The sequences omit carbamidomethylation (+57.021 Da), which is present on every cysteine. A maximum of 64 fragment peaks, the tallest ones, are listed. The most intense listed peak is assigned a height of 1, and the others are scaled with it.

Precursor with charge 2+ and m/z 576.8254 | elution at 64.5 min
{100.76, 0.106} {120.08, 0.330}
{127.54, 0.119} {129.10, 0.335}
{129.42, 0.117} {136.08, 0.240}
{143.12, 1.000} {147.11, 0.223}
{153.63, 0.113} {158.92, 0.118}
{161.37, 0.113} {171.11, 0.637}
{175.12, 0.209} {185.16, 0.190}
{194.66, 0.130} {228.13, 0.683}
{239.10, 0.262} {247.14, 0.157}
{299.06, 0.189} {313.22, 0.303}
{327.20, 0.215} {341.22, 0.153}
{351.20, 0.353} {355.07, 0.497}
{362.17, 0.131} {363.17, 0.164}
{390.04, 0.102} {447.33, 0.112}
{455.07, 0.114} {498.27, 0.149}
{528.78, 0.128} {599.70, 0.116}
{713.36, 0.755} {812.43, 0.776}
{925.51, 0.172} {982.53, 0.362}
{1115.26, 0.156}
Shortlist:
* GLGLVSQFFGK: 99%
Elemental formula: C55H85N13O14
Explained intensity: 64%
Bond coverage: 7 of 10
Source protein: UDP-galactopyranose mutase (glf, P9WIQ1)
Protein positions: 105-115
Observed mass: 1151.636 Da
Order not fixed by the main ion series: G1-L2, S6-Q7, F9-G10
Labelled peaks: 120.08 = imm. F, 129.10 = y1-H2O, 143.12 = a2, 147.11 = y1, 171.11 = b2, 228.13 = b3, 313.22 = a4, 341.22 = b4, 351.20 = y3, 363.17 = int(SQF), 498.27 = y4, 713.36 = y6, 812.43 = y7, 925.51 = y8, 982.53 = y9

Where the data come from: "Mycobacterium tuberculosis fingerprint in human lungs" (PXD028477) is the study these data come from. The study's record names Homo sapiens and Mycobacterium tuberculosis H37Rv. Recorded for this sample: material: exhaled breath condensate; extract: total protein, trypsin digest. The protease here was trypsin. The peptides were measured on Q Exactive HF-X.